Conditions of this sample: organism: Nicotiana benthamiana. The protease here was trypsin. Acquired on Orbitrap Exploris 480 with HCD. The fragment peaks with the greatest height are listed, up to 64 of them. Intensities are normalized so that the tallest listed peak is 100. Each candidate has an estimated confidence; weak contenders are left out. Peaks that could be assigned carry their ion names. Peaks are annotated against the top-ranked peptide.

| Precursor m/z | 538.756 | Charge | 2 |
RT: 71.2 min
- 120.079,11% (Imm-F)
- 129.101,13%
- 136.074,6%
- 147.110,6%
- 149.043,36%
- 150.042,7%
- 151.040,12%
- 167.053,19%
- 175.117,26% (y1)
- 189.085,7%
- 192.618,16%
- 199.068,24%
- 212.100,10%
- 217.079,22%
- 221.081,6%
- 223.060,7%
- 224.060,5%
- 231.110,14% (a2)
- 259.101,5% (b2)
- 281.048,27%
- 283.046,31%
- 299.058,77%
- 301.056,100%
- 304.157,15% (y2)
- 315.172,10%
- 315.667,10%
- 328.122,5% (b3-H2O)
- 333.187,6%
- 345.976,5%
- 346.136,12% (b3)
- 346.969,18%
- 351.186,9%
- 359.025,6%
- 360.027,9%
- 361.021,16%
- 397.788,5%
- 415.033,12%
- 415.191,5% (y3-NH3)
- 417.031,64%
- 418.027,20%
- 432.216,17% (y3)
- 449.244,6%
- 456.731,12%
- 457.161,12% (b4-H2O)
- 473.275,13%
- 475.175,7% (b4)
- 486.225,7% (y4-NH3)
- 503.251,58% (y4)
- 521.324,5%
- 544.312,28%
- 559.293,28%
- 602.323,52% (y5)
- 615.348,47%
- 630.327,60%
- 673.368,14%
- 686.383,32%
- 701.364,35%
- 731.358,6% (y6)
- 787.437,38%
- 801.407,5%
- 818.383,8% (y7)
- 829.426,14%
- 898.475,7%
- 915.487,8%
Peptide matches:
  [Gln->pyro-Glu]-QFSEVAQER, probability 0.99
Matched intensity: 21% | Backbone bonds with an ion: 7 of 8 | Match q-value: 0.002 | Observed mass: 1075.497 Da | Residues whose order the peaks leave open: Q1-F2
Apparently also in the isolation window: RGTPFAAQTAAANAIR, charge 3, m/z 539.29; its peaks: b3 315.172, y4 473.275, y5 544.312, b5 559.293, y6 615.348, b6 630.327, y7 686.383, b7 701.364, y8 787.437, b8 829.426, y9 915.487